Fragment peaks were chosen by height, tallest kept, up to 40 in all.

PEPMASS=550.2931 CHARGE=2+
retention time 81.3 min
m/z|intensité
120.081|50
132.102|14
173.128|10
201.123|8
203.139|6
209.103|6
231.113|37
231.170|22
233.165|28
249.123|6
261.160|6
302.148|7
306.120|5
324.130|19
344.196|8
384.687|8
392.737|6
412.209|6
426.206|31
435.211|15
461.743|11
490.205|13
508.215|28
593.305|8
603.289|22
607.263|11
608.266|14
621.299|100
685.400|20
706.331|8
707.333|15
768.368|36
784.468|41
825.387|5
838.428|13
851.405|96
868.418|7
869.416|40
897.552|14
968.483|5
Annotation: immonium F 120.081, y1+ 132.102, int(SI-CO) 173.128, int(SI) 201.123, b2+ 209.103, int(FT-H2O) 231.113, y2+ 231.170, int(IF-CO) 233.165, int(FT) 249.123, int(IF) 261.160, b6-H2O++ 302.148, b3-H2O+ 306.120, b3+ 324.130, b7++ 384.687, b8-H2O++ 426.206, b8++ 435.211, b5-H2O+ 490.205, b5+ 508.215, a6+ 593.305, b6-H2O+ 603.289, b6+ 621.299, b7+ 768.368, b8-H2O+ 851.405, b8+ 869.416, b9+ 968.483
Possible peptides: {"HADPSIFTVL": "99%"}
Theoretical neutral mass: 1098.5710 Da
Precursor mass error: +0.6 ppm
Matched intensity: 77%
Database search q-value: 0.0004
Species: Homo sapiens
Observed mass: 1098.572 Da
Residues the ladder does not order: H1-A2, P4-S5

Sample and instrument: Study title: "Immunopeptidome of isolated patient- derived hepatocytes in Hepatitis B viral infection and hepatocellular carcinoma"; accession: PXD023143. The sample was sourced from Homo sapiens. No protease was used to prepare these peptides. Instrument: Orbitrap Fusion Lumos, HCD.